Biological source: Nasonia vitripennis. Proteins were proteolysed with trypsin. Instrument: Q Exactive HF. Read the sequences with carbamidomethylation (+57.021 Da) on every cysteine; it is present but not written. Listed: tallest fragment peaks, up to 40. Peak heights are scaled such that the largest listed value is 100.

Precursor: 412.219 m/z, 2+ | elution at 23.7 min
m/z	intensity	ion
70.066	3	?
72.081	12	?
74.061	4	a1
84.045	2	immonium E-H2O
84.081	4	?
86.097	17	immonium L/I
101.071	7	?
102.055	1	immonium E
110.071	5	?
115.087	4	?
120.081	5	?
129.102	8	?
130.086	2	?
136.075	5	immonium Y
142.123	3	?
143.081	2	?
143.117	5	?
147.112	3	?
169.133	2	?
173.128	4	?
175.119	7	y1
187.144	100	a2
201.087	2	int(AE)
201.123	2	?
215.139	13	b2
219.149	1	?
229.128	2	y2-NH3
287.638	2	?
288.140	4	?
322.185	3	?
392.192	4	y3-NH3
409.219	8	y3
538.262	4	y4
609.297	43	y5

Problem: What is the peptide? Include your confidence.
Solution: {"TIAEYAR": "almost certain"}

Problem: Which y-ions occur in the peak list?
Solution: y1, y3, y4 and y5.